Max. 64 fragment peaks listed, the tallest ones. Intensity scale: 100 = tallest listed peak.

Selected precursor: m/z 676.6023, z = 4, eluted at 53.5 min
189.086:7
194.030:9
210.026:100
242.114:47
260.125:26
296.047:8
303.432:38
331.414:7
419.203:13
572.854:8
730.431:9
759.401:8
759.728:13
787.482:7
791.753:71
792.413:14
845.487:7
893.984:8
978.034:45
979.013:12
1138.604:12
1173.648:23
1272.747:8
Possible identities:
- STAAPPSHPPTQQMVDASIKNLKER [90%]
Mods: none
Molecular formula: C115H191N35O38S
Calculated mass: 2702.3810 Da
Precursor mass error: -0.3 ppm
Share of listed intensity explained: 56%
Cleavages seen: 8 of 24
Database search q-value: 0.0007
Precursor neutral mass: 2702.380 Da
Residues whose order the peaks leave open: S1-T2, P6-H8, P9-M14, D16-I19, K20-R25
Fragment assignments: [(791.753, "y21³⁺"), (242.114, "b3-H2O"), (978.034, "y17²⁺"), (260.125, "b3"), (1173.648, "y10"), (419.203, "internal PPSH"), (759.728, "y20³⁺ M+1"), (1138.604, "y20²⁺"), (1272.747, "y11"), (759.401, "y20³⁺"), (189.086, "b2"), (787.482, "y6")]

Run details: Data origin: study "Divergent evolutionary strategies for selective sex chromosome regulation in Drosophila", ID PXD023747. Organism: Drosophila virilis. Protease used: trypsin. Instrument and fragmentation method: Q Exactive HF, HCD.